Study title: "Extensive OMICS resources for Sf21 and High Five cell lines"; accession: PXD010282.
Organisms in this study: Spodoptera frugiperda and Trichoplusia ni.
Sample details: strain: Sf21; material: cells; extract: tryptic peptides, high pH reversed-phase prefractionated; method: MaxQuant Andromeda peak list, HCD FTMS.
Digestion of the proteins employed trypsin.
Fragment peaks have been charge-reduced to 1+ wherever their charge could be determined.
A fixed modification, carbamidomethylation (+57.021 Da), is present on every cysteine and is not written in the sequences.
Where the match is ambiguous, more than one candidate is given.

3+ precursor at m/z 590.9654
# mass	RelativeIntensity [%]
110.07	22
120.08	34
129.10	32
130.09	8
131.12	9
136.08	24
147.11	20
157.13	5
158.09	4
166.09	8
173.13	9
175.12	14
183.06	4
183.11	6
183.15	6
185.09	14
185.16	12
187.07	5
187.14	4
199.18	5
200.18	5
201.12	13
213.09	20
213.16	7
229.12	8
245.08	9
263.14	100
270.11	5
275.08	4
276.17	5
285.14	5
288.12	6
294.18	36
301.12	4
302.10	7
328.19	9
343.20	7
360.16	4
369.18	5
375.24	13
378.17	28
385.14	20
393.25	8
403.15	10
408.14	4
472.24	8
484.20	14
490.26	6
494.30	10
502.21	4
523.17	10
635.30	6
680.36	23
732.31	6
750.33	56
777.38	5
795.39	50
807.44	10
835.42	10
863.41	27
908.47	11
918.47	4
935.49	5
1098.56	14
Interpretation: KVDEYDIIDGETVFK, 99%
Elemental formula: C80H123N17O28
Calculated mass: 1769.8723 Da
Intensity explained: 50%
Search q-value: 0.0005
Protein match: SFRICE_021791 (LOC118275689, A0A2H1WYP1)
Position in protein: 94-108
Species: Spodoptera frugiperda
Annotation:
147.11  y1
294.18  y2
393.25  y3
494.30  y4
680.36  y6
795.39  y7
908.47  y8
343.20  b3
472.24  b4
635.30  b5
750.33  b6
863.41  b7
129.10  y1-H2O
130.09  y1-NH3
276.17  y2-H2O
777.38  y7-H2O
732.31  b6-H2O
200.18  a2
835.42  a7
270.11  int. GET-H2O
288.12  int. GET
302.10  int. DGE
403.15  int. DGET
408.14  int. DEY
523.17  int. DEYD
120.08  immonium F
136.08  immonium Y